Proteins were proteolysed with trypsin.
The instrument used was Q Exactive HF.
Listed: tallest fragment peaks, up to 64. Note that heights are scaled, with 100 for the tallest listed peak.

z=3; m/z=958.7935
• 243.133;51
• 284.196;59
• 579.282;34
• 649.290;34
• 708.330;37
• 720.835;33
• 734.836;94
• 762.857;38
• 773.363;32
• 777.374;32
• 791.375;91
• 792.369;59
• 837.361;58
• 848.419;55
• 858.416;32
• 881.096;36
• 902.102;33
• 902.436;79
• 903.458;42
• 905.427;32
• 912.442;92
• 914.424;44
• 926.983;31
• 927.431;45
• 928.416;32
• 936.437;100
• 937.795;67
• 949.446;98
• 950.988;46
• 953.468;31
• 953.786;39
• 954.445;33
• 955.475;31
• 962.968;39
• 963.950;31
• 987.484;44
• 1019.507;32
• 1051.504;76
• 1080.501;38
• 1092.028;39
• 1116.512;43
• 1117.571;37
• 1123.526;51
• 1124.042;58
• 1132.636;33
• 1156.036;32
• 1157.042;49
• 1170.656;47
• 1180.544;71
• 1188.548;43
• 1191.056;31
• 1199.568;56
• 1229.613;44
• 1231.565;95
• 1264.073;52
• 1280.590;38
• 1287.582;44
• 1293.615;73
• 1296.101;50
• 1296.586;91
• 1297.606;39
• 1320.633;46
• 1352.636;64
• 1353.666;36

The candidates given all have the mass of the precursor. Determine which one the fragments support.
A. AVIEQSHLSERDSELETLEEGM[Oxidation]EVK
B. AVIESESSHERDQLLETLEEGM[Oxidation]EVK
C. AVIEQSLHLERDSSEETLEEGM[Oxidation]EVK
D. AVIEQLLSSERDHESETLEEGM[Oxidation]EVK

B, sequence AVIESESSHERDQLLETLEEGM[Oxidation]EVK. How many b and y ions does each candidate match? 15 for A, 17 for B, 13 for C and 12 for D.

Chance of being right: 99%
Ions assigned:
579.282: y5
708.330: y6
837.361: y7
1051.504: y9
1180.544: y10
1293.615: y11
903.458: y15^2
1123.526: y19^2
1231.565: y21^2
1296.101: y22^2
1352.636: y23^2
284.196: b3
734.836: b13^2
791.375: b14^2
912.442: b16^2
962.968: b17^2
1019.507: b18^2
773.363: y7-CH4SO
1199.568: y21-CH4SO^2
1287.582: y22-NH3^2
1320.633: y23-CH4SO^2
954.445: b17-NH3^2